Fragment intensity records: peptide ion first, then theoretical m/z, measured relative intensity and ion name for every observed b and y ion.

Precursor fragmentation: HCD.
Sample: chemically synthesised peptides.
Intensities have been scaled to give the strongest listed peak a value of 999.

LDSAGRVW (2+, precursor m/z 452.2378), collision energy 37
205.0972 70 y1
229.1183 230 b2
304.1656 70 y2
316.1503 20 b3
460.2667 20 y3
517.2881 360 y4
588.3253 230 y5
600.3100 30 b6
675.3573 999 y6
790.3842 539 y7

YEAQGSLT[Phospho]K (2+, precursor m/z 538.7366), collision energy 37
147.1128 999 y1
293.1132 899 b2
364.1503 130 b3
585.2643 170 y5
784.3600 240 y7

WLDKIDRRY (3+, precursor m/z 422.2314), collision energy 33
182.0812 380 y1
247.6453 430 y3 2+
300.1707 10 b2
305.1588 60 y4 2+
338.1823 70 y2
361.7008 60 y5 2+
425.7483 759 y6 2+
483.2618 629 y7 2+
494.2834 220 y3
539.8038 999 y8 2+
542.3065 30 b8 2+
609.3104 30 y4

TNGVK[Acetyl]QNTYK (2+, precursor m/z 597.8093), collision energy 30
147.1128 440 y1
216.0979 320 b2
273.1194 280 b3
310.1761 140 y2
327.1663 270 y5 2+
372.1878 30 b4
411.2238 110 y3
412.2191 100 y6 2+
461.7533 30 y7 2+
490.2640 100 y8 2+
525.2667 240 y4
653.3253 310 y5
823.4308 999 y6
922.4993 110 y7
979.5208 689 y8

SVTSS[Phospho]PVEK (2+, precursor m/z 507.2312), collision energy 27
147.1128 50 y1
187.1077 370 b2
276.1554 30 y2
288.1554 50 b3
414.1810 160 y7 2+
463.7152 10 y8 2+
472.2766 170 y4
639.2750 60 y5
726.3069 130 y6
827.3546 999 y7

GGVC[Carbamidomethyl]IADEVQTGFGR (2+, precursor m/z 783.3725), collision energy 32
175.1190 30 y1
214.1186 120 b3
232.1404 100 y2
374.1493 230 b4
379.2088 40 y3
436.2303 140 y4
487.2333 60 b5
537.2780 200 y5
558.2704 30 b6
665.3365 240 y6
673.2974 10 b7
764.4050 230 y7
802.3400 10 b8
893.4476 260 y8
1008.4745 450 y9
1079.5116 999 y10
1192.5957 290 y11
1352.6263 110 y12

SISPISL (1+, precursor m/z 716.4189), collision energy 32
201.1234 250 b2
219.1339 200 y2
288.1554 190 b3
332.2180 70 y3
385.2082 370 b4
429.2708 999 y4
498.2922 120 b5
516.3028 330 y5
585.3243 40 b6

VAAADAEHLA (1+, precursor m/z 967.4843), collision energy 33
171.1128 50 b2
203.1390 40 y2
242.1499 90 b3
313.1870 50 b4
340.1979 729 y3
428.2140 160 b5
469.2405 140 y4
499.2511 160 b6
540.2776 110 y5
628.2937 300 b7
655.3046 90 y6
726.3417 60 y7
765.3526 999 b8
797.3788 90 y8
868.4159 30 y9
878.4366 480 b9

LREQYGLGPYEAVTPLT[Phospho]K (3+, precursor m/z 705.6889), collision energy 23
147.1128 30 y1
328.1268 60 y2
374.1928 40 b6 2+
405.2121 50 y7 2+
430.7349 100 b7 2+
459.2456 150 b8 2+
507.7720 100 b9 2+
527.2936 50 b4
538.2637 649 y4
589.3036 250 b10 2+
599.7914 839 y10 2+
628.3021 679 y11 2+
639.3113 999 y5
653.8250 529 b11 2+
684.8442 90 y12 2+
689.3435 769 b12 2+
690.3569 250 b5
713.3549 70 y13 2+
738.3798 579 y6
738.8777 559 b13 2+
747.3784 210 b6
789.4016 380 b14 2+
809.4169 709 y7
860.4625 759 b7
917.4839 749 b8
938.4594 270 y8
1101.5228 110 y9
1177.6000 70 b10
1198.5756 180 y10
1255.5970 150 y11
1306.6426 70 b11
1377.6797 60 b12

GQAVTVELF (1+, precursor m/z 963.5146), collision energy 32
166.0863 100 y1
186.0873 450 b2
257.1244 999 b3
279.1703 120 y2
356.1928 300 b4
408.2129 40 y3
457.2405 270 b5
507.2813 70 y4
556.3090 140 b6
685.3515 130 b7
798.4356 40 b8

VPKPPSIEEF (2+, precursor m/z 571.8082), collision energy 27
166.0863 350 y1
197.1284 100 b2
295.1288 100 y2
325.2234 90 b3
360.2262 10 b7 2+
422.2762 20 b4
424.1714 40 y3
424.7475 100 b8 2+
489.2687 290 b9 2+
519.3289 10 b5
522.2740 999 y9 2+
606.3610 30 b6
719.4450 150 b7
721.3403 10 y6
818.3931 350 y7
848.4876 360 b8
946.4880 200 y8
977.5302 240 b9
1043.5408 250 y9

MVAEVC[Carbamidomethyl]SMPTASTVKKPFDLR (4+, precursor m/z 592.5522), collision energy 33
175.1190 80 y1
231.1162 180 b2
288.2030 839 y2
302.1533 80 b3
324.1792 20 y5 2+
388.2267 20 y6 2+
431.1959 180 b4
452.2742 10 y7 2+
487.2804 140 y13 3+
530.2643 80 b5
550.2984 20 y4
552.3322 20 y9 2+
595.8482 70 y10 2+
613.3148 20 y16 3+
631.3668 130 y11 2+
646.3376 10 y17 3+
647.3511 350 y5
681.8906 170 y12 2+
690.2949 20 b6
730.4170 999 y13 2+
775.4461 160 y6
777.3270 60 b7
795.9373 70 y14 2+
839.4532 150 y15 2+
903.5411 180 y7
919.4686 100 y16 2+
969.0028 30 y17 2+
1002.6095 60 y8
1103.6571 30 y9
1190.6892 50 y10
1261.7263 30 y11
1362.7739 20 y12
1459.8268 20 y13